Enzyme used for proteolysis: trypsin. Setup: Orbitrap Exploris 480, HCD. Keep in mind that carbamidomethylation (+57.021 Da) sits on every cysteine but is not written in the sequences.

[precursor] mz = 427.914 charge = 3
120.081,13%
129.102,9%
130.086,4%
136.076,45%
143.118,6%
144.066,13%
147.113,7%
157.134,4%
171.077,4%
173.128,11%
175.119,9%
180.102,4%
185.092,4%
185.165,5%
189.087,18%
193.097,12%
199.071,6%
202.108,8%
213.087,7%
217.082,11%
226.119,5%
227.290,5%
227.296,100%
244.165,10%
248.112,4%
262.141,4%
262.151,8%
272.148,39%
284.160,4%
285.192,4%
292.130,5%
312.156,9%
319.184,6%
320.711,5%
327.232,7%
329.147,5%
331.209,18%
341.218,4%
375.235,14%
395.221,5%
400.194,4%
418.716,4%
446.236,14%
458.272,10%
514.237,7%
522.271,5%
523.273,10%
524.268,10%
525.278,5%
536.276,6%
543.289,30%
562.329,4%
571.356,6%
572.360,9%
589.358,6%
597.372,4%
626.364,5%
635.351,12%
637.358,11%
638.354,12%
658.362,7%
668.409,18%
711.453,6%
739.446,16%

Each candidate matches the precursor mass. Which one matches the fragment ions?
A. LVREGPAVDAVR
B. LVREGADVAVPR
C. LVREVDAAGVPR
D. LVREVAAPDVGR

Candidate D, LVREVAAPDVGR. How many b and y ions does each candidate match? 1 for A, 2 for B, 2 for C and 8 for D.

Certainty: firm, 99%
What each peak is:
y1+: 175.119
a2+: 185.165
y5++: 272.148
PDV internal: 312.156
y3+: 331.209
y4+: 446.236
y5-H2O+: 525.278
y5+: 543.289
b5+: 597.372
b6+: 668.409
a7+: 711.453
b7+: 739.446